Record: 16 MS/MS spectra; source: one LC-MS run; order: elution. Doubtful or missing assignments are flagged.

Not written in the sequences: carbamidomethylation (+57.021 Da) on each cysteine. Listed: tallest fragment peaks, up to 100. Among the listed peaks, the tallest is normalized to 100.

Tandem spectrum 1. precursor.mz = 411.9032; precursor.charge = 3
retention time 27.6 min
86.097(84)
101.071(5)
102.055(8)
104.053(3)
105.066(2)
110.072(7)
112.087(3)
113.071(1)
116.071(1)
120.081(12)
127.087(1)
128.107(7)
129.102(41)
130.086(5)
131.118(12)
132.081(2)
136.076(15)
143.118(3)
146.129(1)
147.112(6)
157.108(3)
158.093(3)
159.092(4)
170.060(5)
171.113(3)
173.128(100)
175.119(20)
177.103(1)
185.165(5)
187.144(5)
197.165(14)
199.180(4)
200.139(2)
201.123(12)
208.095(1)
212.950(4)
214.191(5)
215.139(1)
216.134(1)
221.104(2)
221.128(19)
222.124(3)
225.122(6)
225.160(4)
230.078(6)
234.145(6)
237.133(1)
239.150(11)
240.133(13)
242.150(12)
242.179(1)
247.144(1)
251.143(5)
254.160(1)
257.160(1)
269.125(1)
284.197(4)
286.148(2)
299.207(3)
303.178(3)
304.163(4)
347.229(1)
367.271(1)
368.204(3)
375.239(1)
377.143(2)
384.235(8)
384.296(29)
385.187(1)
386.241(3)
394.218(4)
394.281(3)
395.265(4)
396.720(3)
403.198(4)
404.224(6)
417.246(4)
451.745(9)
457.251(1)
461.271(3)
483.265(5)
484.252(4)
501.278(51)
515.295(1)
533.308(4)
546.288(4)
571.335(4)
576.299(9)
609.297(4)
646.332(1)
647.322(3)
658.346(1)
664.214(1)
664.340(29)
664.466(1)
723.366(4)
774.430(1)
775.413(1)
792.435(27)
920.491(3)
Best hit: unassigned

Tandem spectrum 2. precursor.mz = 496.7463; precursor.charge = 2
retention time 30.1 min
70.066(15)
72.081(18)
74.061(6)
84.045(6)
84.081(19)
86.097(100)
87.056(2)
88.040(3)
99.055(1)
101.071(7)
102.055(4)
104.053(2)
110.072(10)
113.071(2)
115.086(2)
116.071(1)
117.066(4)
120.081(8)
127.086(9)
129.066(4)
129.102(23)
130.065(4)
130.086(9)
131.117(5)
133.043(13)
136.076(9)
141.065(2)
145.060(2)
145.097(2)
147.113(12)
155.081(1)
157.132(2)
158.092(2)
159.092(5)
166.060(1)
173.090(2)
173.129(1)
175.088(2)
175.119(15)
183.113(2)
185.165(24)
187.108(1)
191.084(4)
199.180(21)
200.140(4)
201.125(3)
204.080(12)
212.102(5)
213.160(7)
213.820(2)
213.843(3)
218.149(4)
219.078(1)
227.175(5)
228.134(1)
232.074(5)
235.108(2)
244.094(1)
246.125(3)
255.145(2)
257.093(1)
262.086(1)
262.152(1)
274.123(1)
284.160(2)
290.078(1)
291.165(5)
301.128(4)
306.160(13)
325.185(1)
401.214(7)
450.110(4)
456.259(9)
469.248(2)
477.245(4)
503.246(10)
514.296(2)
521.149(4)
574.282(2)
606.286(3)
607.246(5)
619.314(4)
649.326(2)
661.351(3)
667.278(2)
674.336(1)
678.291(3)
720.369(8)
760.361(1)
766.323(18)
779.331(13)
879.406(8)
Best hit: ILCECAVK
Estimated probability: 0.70
Runners-up: anything else, 0.30
Assigned peaks:
mz,ion
72.081,imm(V)
84.045,imm(E-H2O)
84.081,imm(K-NH3)
86.097,imm(L/I)
102.055,imm(E)
129.102,y1-H2O
130.086,y1-NH3
133.043,imm(C(cam))
147.113,y1
199.180,a2
227.175,b2
450.110,int. CEC
477.245,y4
521.149,int. CECA
606.286,y5
766.323,y6
879.406,y7

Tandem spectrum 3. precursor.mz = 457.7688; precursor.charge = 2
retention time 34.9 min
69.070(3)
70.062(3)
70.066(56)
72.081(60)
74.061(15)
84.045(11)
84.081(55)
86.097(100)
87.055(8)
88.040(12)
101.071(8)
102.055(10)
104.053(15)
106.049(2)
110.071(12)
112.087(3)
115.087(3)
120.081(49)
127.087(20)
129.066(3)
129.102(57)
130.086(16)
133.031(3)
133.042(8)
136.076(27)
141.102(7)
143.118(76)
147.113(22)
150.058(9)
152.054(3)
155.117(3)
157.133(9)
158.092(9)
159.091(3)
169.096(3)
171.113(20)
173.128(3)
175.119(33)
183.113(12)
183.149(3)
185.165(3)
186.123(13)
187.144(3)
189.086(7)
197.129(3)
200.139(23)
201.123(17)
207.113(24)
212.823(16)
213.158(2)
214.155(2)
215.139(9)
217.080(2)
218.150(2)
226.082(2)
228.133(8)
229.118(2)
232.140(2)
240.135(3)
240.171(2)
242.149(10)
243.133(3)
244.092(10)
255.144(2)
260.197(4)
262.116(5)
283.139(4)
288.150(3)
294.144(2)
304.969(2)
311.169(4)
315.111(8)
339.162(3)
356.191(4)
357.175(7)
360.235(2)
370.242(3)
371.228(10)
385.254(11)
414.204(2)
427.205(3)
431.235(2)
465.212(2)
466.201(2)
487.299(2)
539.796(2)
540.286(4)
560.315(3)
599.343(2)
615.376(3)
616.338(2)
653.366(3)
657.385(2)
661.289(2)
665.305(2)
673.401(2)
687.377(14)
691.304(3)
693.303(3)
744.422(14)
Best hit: GIANVEAIK
Estimated probability: 0.25
Runners-up: anything else, 0.75
Assigned peaks:
mz,ion
72.081,imm(V)
84.045,imm(E-H2O)
84.081,imm(K-NH3)
86.097,imm(L/I)
87.055,imm(N)
102.055,imm(E)
129.102,y1-H2O
130.086,y1-NH3
143.118,a2
147.113,y1
171.113,b2
214.155,a3
242.149,b3
260.197,y2
339.162,b4-NH3
356.191,b4
673.401,y6
744.422,y7

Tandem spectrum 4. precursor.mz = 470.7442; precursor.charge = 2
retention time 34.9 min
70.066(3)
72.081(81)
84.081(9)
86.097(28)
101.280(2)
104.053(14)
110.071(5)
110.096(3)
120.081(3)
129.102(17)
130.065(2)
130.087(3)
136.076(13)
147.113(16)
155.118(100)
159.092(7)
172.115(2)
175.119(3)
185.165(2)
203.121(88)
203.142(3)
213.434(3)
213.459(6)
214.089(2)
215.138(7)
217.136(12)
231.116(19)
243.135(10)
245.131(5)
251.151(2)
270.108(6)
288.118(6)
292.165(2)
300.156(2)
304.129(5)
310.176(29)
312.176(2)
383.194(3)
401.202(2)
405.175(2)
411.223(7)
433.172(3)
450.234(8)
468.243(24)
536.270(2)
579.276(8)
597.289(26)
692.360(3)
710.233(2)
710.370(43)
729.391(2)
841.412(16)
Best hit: FPVEGTYK
Estimated probability: 0.95
Chemical formula: C45H65N9O13 | Precursor error: +3.9 ppm | Intensity explained: 42% | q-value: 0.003 | Source protein: KY-like immunoglobulin-like domain-containing protein (DPMN_121061, A0A9D4GPG9)
Assigned peaks:
mz,ion
70.066,imm(P)
72.081,imm(V)
84.081,imm(K-NH3)
120.081,imm(F)
129.102,y1-H2O
130.087,y1-NH3
136.076,imm(Y)
147.113,y1
217.136,a2
245.131,b2
270.108,int. EGT-H2O
288.118,int. EGT
292.165,y2-H2O
310.176,y2
383.194,int. PVEG
411.223,y3
450.234,y4-H2O
468.243,y4
579.276,y5-H2O
597.289,y5

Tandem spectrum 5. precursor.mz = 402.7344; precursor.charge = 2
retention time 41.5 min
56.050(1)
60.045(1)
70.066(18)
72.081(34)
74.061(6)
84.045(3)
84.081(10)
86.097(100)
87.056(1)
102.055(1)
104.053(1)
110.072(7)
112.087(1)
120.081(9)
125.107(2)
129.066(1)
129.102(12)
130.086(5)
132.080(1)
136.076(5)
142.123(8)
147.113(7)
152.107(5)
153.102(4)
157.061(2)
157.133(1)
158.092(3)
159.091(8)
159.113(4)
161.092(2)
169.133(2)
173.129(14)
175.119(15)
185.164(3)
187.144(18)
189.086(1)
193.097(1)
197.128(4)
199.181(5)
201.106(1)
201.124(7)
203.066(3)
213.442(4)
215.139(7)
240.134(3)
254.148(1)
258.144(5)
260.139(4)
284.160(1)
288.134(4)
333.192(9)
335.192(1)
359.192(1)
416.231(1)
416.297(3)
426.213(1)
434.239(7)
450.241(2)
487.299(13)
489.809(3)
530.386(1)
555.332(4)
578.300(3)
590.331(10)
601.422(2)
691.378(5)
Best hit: LTGVTWK
Estimated probability: 0.70
Runners-up: anything else, 0.30
Assigned peaks:
mz,ion
72.081,imm(V)
74.061,imm(T)
84.081,imm(K-NH3)
86.097,imm(L/I)
129.102,y1-H2O
130.086,y1-NH3
147.113,y1
159.091,imm(W)
173.129,int. VT-CO
187.144,a2
197.128,b2-H2O
201.124,int. VT
215.139,b2
240.134,int. TGV-H2O
254.148,b3-H2O
258.144,int. TGV
260.139,int. TW-CO
288.134,int. TW
333.192,y2
359.192,int. TGVT
416.231,y3-H2O
434.239,y3
590.331,y5
691.378,y6

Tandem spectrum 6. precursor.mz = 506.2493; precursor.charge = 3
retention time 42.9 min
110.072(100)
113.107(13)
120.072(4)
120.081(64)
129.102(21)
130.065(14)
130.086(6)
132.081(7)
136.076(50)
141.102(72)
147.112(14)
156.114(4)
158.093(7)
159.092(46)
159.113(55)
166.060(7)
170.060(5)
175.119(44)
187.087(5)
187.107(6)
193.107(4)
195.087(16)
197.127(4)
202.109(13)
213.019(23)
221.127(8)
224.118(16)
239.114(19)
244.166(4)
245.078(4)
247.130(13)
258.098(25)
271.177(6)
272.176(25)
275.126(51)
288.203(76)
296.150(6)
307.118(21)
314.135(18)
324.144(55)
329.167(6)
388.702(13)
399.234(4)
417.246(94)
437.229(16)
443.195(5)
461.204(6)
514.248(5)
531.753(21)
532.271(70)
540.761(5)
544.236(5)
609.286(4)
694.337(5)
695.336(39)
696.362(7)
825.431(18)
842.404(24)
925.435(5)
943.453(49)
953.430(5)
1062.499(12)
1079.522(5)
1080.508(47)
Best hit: KSM[+15.9949]GSTLTYDELR
Estimated probability: 0.90
Chemical formula: C63H105N17O24S | Precursor error: +1.4 ppm | Intensity explained: 28% | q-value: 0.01 | Source protein: Methyltransferase FkbM domain-containing protein (DPMN_190655, A0A9D3Y0H3)
Assigned peaks:
mz,ion
136.076,imm(Y)
158.093,y1-NH3
175.119,y1
271.177,y2-NH3
288.203,y2
399.234,y3-H2O
417.246,y3
532.271,y4
540.761,y9-NH3^2
695.336,y5

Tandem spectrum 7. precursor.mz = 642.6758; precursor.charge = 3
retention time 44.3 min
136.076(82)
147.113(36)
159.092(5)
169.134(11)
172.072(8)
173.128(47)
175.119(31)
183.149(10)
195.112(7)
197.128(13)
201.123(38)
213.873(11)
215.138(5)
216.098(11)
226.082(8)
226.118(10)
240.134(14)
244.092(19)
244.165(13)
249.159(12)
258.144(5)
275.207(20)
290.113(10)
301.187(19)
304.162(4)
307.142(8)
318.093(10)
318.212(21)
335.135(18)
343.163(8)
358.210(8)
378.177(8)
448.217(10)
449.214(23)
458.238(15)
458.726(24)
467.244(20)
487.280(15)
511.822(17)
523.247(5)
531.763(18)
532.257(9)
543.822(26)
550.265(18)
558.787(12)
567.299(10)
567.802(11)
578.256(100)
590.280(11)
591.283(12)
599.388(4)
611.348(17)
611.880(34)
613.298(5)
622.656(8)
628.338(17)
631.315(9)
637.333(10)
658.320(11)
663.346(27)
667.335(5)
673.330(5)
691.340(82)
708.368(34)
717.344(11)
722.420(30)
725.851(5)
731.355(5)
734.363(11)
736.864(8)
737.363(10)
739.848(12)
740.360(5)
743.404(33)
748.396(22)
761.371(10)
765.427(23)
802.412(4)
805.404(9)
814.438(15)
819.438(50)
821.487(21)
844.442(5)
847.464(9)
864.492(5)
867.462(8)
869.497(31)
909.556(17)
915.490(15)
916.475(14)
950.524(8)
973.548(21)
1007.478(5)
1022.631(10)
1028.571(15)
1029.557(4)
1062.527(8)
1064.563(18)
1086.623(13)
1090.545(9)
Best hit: not identified

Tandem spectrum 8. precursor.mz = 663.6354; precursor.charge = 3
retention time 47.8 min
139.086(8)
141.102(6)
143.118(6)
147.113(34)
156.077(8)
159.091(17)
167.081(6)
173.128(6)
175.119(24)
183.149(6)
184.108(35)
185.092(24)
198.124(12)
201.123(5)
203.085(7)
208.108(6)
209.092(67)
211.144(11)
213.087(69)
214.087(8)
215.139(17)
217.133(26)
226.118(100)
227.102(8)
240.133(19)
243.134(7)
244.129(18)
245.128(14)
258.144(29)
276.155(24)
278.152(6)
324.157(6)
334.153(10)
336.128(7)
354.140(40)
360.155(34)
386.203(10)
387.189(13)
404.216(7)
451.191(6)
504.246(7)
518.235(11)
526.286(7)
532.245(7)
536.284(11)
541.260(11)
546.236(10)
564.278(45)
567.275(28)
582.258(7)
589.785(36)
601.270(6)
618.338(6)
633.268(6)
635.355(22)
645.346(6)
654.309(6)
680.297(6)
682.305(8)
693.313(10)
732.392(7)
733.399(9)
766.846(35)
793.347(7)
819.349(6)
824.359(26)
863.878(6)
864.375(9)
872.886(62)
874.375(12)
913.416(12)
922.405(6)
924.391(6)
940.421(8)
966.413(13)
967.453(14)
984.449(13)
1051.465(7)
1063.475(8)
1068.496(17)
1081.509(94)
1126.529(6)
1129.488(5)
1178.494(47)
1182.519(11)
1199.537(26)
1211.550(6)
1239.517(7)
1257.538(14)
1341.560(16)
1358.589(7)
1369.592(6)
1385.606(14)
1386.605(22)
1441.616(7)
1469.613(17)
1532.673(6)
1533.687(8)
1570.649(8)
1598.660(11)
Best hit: no confident match
Several fragments fit a peptide of similar m/z: DKPDFWMTREDYQEK/3 at m/z 663.30, with y1 147.113, b2 244.129, y2 276.155, y3 404.216, y4 567.275, y5 682.305, y7 967.453, y8 1068.496, y9 1199.537

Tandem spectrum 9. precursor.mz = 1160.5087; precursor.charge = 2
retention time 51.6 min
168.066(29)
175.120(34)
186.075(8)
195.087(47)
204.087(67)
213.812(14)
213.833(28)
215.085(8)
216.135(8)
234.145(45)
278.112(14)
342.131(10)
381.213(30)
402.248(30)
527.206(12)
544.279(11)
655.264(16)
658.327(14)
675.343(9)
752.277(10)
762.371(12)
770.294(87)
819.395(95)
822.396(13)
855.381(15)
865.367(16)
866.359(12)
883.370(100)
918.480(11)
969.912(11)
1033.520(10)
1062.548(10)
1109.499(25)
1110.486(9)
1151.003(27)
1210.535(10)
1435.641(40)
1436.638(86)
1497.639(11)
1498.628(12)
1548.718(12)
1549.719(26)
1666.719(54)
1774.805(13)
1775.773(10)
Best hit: unknown

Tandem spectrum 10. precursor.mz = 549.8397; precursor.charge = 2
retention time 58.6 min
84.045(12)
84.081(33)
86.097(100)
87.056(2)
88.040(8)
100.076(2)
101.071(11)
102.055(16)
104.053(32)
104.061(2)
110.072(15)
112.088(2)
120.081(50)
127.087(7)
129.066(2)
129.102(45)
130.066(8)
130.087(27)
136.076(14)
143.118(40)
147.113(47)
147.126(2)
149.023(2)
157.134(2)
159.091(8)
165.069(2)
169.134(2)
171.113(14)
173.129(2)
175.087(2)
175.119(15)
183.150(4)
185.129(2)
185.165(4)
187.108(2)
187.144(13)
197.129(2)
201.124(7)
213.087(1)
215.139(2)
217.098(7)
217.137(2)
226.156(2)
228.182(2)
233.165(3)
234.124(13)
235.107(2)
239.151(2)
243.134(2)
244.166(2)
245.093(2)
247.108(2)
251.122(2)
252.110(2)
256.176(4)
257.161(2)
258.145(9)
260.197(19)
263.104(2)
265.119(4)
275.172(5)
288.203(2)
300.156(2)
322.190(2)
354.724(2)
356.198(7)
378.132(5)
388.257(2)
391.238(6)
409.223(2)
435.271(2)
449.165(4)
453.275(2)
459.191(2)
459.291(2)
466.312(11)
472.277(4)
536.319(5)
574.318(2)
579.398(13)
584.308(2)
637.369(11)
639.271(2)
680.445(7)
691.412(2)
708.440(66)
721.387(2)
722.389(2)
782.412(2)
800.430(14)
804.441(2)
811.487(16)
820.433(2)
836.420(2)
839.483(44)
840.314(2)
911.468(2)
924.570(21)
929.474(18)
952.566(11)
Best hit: no confident match

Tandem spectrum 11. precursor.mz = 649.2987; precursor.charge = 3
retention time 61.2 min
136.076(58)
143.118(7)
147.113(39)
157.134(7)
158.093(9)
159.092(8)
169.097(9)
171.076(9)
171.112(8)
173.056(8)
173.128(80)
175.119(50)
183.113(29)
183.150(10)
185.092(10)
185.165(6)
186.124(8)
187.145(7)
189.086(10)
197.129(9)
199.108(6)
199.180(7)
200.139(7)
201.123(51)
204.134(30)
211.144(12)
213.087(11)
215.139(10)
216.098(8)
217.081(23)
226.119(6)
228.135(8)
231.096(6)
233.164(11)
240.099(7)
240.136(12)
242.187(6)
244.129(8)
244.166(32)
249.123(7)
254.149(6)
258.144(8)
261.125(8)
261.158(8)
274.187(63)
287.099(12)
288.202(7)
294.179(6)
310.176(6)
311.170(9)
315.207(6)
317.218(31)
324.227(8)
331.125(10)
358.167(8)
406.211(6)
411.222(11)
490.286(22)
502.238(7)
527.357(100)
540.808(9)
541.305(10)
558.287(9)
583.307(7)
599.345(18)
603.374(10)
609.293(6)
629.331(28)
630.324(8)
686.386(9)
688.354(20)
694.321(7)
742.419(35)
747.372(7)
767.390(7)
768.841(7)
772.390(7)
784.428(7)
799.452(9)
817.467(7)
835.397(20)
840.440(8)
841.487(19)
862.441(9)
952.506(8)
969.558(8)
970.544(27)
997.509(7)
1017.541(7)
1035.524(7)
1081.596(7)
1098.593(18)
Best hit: none found

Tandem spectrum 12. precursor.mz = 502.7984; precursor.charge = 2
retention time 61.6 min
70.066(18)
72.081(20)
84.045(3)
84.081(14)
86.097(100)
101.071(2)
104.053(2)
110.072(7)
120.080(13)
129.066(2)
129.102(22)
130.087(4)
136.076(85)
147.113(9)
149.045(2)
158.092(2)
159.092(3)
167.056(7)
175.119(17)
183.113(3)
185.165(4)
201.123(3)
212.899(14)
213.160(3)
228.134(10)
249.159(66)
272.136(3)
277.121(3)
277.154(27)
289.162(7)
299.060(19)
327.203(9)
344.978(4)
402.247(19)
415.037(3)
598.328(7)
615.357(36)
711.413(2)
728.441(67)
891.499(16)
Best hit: LYLNVLNR
Estimated probability: 0.95
Chemical formula: C46H77N13O12 | Precursor error: +0.8 ppm | Intensity explained: 76% | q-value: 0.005 | Source protein: Inactive zinc metalloprotease alpha (DPMN_150453, A0A9D4FFE8)
Assigned peaks:
mz,ion
72.081,imm(V)
86.097,imm(L/I)
136.076,imm(Y)
158.092,y1-NH3
175.119,y1
185.165,int. VL-CO
213.160,int. VL
228.134,int. LN
249.159,a2
272.136,y2-NH3
277.154,b2
289.162,y2
327.203,int. LNV
402.247,y3
598.328,y5-NH3
615.357,y5
711.413,y6-NH3
728.441,y6
891.499,y7

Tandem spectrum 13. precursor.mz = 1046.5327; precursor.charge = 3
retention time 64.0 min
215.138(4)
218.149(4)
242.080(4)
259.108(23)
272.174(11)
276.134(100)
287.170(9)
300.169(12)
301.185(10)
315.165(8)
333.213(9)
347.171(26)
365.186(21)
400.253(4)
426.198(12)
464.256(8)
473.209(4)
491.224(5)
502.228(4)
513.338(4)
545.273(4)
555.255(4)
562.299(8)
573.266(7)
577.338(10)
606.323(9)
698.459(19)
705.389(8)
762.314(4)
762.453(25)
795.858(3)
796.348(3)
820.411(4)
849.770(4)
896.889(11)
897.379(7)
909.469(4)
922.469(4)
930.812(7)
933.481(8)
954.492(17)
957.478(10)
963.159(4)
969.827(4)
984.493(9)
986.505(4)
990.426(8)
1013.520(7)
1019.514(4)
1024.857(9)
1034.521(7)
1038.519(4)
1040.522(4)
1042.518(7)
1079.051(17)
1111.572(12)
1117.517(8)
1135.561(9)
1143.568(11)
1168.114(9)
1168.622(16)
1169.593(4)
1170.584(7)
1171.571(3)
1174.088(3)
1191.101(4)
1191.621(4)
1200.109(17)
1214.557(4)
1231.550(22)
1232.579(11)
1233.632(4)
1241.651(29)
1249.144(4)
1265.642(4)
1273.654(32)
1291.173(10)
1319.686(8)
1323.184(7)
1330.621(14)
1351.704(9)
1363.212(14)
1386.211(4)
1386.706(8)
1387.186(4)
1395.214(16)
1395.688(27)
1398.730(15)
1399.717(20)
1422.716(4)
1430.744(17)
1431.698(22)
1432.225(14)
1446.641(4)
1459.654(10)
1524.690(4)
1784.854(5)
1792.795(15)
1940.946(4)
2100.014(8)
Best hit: no peptide assigned

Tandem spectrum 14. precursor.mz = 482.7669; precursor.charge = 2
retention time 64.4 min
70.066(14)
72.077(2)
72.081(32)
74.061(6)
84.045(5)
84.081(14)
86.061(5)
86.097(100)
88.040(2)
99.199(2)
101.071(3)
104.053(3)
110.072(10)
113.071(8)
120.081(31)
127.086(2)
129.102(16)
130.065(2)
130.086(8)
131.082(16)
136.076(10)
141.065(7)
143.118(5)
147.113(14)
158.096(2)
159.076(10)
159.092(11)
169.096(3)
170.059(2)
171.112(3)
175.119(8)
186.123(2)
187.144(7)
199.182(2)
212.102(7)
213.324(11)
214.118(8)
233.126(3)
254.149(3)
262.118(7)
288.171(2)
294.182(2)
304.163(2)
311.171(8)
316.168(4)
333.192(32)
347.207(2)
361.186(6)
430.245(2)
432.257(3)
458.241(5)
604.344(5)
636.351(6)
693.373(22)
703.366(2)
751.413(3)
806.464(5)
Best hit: GTLGGFVWK
Estimated probability: 0.90
Chemical formula: C47H69N11O11 | Precursor error: +1.5 ppm | Intensity explained: 72% | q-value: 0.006
Assigned peaks:
mz,ion
72.081,imm(V)
74.061,imm(T)
84.081,imm(K-NH3)
86.097,imm(L/I)
120.081,imm(F)
129.102,y1-H2O
130.086,y1-NH3
131.082,a2
141.065,b2-H2O
143.118,int. LG-CO
147.113,y1
159.076,b2
159.092,imm(W)
171.112,int. LG
254.149,b3-H2O
262.118,int. GGF
304.163,int. GFV
311.171,b4-H2O
316.168,y2-NH3
333.192,y2
361.186,int. GGFV
432.257,y3
636.351,y5
693.373,y6
806.464,y7

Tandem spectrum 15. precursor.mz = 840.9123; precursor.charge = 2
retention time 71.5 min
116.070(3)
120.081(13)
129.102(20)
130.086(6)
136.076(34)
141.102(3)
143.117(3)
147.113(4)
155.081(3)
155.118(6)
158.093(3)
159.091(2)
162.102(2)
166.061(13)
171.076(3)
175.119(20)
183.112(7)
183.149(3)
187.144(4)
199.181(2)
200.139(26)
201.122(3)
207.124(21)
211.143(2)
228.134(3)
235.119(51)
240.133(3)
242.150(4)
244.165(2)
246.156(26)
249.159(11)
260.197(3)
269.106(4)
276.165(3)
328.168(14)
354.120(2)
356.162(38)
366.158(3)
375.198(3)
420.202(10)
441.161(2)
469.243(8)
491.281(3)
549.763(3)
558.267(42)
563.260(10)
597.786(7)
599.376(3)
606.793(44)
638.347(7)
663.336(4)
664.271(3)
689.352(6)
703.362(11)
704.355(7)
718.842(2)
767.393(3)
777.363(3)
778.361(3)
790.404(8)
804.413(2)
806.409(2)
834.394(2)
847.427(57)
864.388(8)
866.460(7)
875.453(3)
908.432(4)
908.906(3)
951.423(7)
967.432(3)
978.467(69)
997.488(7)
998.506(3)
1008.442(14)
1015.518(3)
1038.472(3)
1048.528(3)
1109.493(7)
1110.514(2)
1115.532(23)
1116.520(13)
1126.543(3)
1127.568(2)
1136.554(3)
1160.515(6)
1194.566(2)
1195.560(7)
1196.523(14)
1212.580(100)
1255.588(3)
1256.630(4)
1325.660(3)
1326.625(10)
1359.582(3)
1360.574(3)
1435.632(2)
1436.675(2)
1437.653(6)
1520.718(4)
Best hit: no confident match

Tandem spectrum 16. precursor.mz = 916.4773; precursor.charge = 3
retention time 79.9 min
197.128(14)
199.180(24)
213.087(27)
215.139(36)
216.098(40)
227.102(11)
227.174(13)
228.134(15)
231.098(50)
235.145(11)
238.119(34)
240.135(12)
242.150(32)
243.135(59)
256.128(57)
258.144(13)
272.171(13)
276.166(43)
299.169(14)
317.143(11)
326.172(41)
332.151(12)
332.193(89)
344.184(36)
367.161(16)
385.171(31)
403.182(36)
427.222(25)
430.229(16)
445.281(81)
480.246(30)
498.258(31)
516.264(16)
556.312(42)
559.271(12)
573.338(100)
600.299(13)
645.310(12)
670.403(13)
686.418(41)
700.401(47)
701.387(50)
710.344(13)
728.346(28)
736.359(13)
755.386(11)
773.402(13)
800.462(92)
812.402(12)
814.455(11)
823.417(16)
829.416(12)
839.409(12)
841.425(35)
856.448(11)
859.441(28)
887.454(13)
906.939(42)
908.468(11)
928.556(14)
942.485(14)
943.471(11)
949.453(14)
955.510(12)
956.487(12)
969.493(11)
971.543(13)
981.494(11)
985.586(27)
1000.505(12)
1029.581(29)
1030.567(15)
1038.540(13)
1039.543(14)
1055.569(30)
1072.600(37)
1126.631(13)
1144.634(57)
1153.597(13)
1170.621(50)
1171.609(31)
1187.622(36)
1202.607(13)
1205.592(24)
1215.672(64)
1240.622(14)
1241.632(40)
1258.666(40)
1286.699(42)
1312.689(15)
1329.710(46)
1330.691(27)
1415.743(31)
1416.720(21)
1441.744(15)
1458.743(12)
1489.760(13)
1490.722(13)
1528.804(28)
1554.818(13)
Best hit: unassigned

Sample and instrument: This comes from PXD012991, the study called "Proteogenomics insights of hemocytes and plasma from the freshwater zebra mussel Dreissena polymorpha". The sample comes from Dreissena polymorpha. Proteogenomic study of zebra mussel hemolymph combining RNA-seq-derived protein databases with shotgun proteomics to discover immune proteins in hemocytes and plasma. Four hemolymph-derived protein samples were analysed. Digestion enzyme: trypsin. The spectra were recorded on Q Exactive.